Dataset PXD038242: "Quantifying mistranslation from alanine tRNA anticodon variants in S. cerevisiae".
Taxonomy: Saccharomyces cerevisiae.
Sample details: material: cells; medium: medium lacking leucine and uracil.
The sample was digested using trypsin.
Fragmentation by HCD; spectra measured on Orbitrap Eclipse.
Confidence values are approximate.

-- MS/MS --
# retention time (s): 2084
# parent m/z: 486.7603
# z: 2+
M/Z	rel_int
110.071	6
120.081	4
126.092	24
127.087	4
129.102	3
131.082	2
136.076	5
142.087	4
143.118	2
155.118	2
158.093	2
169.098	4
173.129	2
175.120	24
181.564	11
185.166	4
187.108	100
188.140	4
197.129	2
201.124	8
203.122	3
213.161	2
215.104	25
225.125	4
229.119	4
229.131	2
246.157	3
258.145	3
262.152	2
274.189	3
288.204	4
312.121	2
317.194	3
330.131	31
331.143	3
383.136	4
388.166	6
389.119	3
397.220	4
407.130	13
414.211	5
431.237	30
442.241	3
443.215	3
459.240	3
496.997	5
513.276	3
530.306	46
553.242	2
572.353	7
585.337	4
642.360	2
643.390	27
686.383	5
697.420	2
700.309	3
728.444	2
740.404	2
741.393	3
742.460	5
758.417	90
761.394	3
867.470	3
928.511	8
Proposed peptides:
1) DVDLVNAAR, 0.99
Modifications: none
Theoretical neutral mass: 971.5036 Da
Mass error: +2.5 ppm
Explained intensity: 69%
Backbone bonds with an ion: 7 of 8
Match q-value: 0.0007
Protein: Resistance to glucose repression protein 1 (REG1, Q00816)
Residues: 185-193
Order not shown by the fragments: D1-V2
Labelled peaks: {"187.108": "a2", "758.417": "y7", "530.306": "y5", "330.131": "b3", "431.237": "y4", "643.390": "y6", "215.104": "b2", "175.120": "y1", "201.124": "internal DL-CO", "414.211": "y4-NH3", "185.166": "internal LV-CO", "229.119": "internal DL", "246.157": "y2", "317.194": "y3", "741.393": "y7-NH3", "513.276": "y5-NH3", "443.215": "b4", "158.093": "y1-NH3", "229.131": "y2-NH3", "740.404": "y7-H2O", "213.161": "internal LV", "312.121": "b3-H2O"}